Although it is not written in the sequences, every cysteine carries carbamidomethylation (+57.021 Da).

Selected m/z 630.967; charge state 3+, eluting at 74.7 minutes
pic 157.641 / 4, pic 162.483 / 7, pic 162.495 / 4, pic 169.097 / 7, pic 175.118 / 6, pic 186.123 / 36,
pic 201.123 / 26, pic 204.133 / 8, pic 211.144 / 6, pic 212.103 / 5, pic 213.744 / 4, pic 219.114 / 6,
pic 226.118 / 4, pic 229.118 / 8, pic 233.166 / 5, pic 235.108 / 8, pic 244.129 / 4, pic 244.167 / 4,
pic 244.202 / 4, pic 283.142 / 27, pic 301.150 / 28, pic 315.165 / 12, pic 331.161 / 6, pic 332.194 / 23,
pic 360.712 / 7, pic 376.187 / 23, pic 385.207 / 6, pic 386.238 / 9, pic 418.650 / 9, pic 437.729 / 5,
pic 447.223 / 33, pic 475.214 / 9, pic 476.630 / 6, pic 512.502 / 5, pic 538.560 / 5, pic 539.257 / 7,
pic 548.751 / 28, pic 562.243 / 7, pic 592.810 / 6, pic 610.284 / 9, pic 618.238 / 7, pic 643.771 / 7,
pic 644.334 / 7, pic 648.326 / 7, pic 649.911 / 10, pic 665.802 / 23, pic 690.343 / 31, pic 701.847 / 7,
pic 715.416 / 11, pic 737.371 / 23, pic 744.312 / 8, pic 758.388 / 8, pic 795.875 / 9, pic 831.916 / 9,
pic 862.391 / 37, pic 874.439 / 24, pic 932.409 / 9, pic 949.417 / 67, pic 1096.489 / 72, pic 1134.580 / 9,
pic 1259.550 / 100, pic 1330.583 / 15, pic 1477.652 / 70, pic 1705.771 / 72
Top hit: GKDIFAYFSGDKDDQGK
ID confidence: high
Formula: C84H123N21O29; Share of listed intensity explained: 75%; Backbone bonds with an ion: 13 of 16; Protein match: Thioredoxin domain-containing protein 17 (LOC113058261, A0A6P6LDX7); Observed mass: 1889.879 Da
Ions assigned: 169.097 [b2-NH3], 186.123 [b2], 201.123 [DI-CO internal], 204.133 [y2], 219.114 [FA internal], 229.118 [DI internal], 235.108 [AY internal], 244.129 [KD internal], 283.142 [b3-H2O], 301.150 [b3], 315.165 [y3-NH3], 332.194 [y3], 376.187 [DIF internal], 447.223 [y4], 475.214 [y9^2+], 548.751 [y10^2+], 562.243 [y5], 665.802 [y12^2+], 690.343 [y6], 795.875 [y14^2+], 862.391 [y8], 932.409 [y9-NH3], 949.417 [y9], 1096.489 [y10], 1259.550 [y11], 1330.583 [y12], 1477.652 [y13], 1705.771 [y15]

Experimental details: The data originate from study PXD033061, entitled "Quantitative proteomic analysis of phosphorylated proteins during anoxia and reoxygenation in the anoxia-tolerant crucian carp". Species sampled: Carassius carassius. Sample conditions: material: brain; extract: phosphopeptides (TiO2 enrichment). For digestion, trypsin was used. MS used: Q Exactive.